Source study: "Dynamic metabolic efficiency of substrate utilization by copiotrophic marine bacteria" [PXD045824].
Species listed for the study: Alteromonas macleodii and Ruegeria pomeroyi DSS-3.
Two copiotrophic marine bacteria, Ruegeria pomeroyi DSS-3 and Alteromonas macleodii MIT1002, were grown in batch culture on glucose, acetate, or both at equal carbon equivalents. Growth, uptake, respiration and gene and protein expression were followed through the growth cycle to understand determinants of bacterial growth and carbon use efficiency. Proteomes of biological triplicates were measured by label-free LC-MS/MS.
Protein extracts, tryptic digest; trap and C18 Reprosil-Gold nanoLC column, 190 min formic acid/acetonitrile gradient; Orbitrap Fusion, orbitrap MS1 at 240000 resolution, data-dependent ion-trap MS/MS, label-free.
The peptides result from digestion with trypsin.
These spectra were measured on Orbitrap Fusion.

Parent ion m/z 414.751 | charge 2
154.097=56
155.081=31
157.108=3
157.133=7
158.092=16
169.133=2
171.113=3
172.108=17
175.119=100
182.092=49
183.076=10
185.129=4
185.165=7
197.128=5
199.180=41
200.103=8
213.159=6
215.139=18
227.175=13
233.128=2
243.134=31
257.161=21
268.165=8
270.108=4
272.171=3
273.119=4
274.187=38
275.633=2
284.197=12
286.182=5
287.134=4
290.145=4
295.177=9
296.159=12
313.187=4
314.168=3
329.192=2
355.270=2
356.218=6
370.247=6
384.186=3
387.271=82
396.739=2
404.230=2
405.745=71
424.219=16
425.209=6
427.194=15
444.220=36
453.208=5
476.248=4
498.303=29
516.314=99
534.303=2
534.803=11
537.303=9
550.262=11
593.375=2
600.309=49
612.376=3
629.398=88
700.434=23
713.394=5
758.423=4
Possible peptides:
- QALEIVR	99%
Modified residues: none
Elemental formula: C36H65N11O11
Bonds covered: 6 of 6
Source protein: Protein translocase subunit SecD (secD, Q5LR11)
Neutral mass: 827.487 Da
Matched peaks:
157.11,y1-H2O
157.13,int AL-CO
158.09,y1-NH3
172.11,a2
175.12,y1
182.09,b2-H2O
183.08,b2-NH3
185.13,int AL
185.17,int IV-CO
200.10,b2
213.16,int IV
215.14,int LE-CO
243.13,int LE
257.16,y2-NH3
274.19,y2
295.18,b3-H2O
296.16,b3-NH3
313.19,b3
314.17,int ALE
356.22,int LEI
370.25,y3-NH3
387.27,y3
405.75,precursor-H2O++
424.22,b4-H2O
498.30,y4-H2O
516.31,y4
537.30,b5-H2O
612.38,y5-NH3
629.40,y5
700.43,y6